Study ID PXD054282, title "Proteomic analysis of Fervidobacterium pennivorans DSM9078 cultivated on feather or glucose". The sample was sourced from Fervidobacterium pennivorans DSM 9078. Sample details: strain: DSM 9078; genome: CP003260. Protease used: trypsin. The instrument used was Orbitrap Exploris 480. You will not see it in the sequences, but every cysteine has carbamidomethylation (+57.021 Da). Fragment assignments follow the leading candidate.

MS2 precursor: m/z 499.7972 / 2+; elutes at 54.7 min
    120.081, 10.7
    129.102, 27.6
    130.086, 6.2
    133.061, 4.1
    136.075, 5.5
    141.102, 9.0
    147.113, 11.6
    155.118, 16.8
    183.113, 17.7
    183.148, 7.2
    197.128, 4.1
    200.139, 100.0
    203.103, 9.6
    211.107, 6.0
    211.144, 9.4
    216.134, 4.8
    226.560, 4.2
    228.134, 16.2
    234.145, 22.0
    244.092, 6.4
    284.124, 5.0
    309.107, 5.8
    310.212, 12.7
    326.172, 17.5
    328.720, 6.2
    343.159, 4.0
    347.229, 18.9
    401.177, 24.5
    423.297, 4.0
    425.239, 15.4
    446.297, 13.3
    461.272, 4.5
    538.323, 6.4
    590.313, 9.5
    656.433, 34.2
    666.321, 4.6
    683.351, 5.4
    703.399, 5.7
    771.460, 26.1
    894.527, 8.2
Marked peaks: y1-H2O at 129.102, y1-NH3 at 130.086, y1 at 147.113, internal PI-CO at 183.148, a2 at 200.139, b2-NH3 at 211.107, internal PI at 211.144, y2-H2O at 216.134, b2 at 228.134, y2 at 234.145, internal PIV at 310.212, internal IDP at 326.172, y6++ at 328.720, b3 at 343.159, y3 at 347.229, internal PIVL at 423.297, internal DPIV at 425.239, y4 at 446.297, y6 at 656.433, y7 at 771.460
Candidate peptides: {"NIDPIVLSK": "99%"}
Molecular formula: C45H79N11O14
Mass error: -0.9 ppm
Cleavages seen: 6 of 8
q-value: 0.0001
From protein: Spermidine/putrescine-binding periplasmic protein (Ferpe_1698, H9UE12)
Residues: 108-116
Taxon: Fervidobacterium pennivorans
Observed mass: 997.580 Da
Likely co-fragmented peptide: KFFAGDQLENLSK (3+), giving y4 at 461.272, y5 at 590.313, b6 at 666.321, y6 at 703.399